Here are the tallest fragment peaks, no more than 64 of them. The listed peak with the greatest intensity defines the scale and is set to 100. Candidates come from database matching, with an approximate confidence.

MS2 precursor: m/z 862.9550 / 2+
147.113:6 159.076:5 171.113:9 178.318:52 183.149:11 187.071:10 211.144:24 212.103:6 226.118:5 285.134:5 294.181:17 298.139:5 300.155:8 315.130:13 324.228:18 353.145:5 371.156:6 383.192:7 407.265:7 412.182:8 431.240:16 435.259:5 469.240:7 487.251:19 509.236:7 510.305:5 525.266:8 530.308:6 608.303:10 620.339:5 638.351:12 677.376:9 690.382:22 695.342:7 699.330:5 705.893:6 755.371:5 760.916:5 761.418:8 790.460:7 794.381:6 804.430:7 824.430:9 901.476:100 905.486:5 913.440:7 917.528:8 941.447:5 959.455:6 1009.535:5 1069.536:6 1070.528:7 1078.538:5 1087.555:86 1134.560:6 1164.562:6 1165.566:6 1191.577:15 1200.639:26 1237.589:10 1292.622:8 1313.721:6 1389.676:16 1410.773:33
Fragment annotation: y1 = 147.113, a2 = 159.076, AV internal = 171.113, PL-CO internal = 183.149, b2 = 187.071, PL internal = 211.144, PN internal = 212.103, QP internal = 226.118, y2 = 294.181, PEA internal = 298.139, EAV internal = 300.155, b3 = 315.130, PLI internal = 324.228, b4 = 412.182, PNPEA internal = 509.236, PLIW internal = 510.305, b5 = 525.266, PNPEAV internal = 608.303, b6-H2O = 620.339, b6 = 638.351, y6 = 690.382, y12^2 = 705.893, y13-H2O^2 = 760.916, y13-H2O^2 M+1 = 761.418, y7 = 804.430, b7 = 824.430, y8 = 901.476, y9-H2O = 1069.536, y9-NH3 = 1070.528, y9 = 1087.555, y10 = 1200.639, y11 = 1313.721, y12 = 1410.773
Leading candidate: GEQPLIWPNPEAVFK
Confidence: confident, 99%
Modifications: none
Formula: C82H121N19O22
Calculated monoisotopic mass: 1723.8934 Da
Share of listed intensity explained: 65%
Bond coverage: 10 of 14
Peptide ends: one end was not made by the enzyme
Residues the ladder does not order: G1-E2, P10-V13

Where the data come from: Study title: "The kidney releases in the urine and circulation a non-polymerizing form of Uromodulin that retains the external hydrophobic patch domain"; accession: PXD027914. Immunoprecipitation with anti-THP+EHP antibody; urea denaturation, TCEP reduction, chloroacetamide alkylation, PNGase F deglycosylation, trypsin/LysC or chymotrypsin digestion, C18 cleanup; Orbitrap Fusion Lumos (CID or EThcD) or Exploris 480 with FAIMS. Experimental condition: organism: Homo sapiens; method: Orbitrap Fusion Lumos, trypsin digest, EThcD. The proteins had been digested by trypsin. The fragmentation method was HCD.